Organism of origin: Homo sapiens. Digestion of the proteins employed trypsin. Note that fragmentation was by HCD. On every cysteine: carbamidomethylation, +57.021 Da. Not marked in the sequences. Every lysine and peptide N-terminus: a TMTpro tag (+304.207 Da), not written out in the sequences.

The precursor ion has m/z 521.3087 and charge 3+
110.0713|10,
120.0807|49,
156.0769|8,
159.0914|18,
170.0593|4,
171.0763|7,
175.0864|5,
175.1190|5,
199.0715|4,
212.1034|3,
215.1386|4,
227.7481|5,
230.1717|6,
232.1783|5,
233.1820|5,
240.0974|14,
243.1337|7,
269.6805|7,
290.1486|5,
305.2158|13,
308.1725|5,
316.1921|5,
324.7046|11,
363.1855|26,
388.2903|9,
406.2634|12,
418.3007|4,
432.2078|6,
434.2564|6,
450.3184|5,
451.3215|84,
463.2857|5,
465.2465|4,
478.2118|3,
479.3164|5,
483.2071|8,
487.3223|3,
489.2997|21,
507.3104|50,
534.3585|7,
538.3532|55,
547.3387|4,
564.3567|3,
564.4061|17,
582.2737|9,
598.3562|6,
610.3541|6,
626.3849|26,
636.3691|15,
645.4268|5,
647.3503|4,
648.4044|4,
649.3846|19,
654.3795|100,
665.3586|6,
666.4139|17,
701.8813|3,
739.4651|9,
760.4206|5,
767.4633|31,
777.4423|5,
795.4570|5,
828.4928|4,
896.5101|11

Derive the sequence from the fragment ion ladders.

Taking the precursor at m/z 521.3087 with its charge of 3+, we get a neutral mass of 1560.904 Da.

The y series goes from the C-terminus, and its starting value is water plus a proton (19.018):
y1 451.3215: +432.3037 = K(+304.21)
y2 538.3532: +87.0317 = S
y3 666.4139: +128.0607 = Q
y4 795.4570: +129.0431 = E
From the last y ion to the intact peptide (MH+): 766.45 = a gap, left open

Reading the b ions from the N-terminus, with a proton (1.007) as the start:
b1 406.2634: +405.2561 = T with the terminal +304.21
b2 507.3104: +101.0470 = T
b3 654.3795: +147.0691 = F
b4 767.4633: +113.0838 = L/I
b5 896.5101: +129.0468 = E
The gap from the last b ion to the whole peptide (MH+, less water) is 647.39, which corresponds to a gap, left open

Sequence matched: TTFLEQSK (theoretical mass 1560.901 Da). These steps cannot tell L from I.

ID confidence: 0.99
Explained peaks: b3 = 654.3795, y1 = 451.3215, y2 = 538.3532, b2 = 507.3104, imm. F = 120.0807, b4 = 767.4633, a3 = 626.3849, b2-H2O = 489.2997, y3-NH3 = 649.3846, y3 = 666.4139, b3-H2O = 636.3691, whole tag = 305.2158, b1 = 406.2634, y3-H2O++ = 324.7046, b5 = 896.5101, a4 = 739.4651, internal LE = 243.1337, y2++ = 269.6805, a2 = 479.3164, y4-H2O = 777.4423, y4 = 795.4570, y3-H2O = 648.4044, internal LE-CO = 215.1386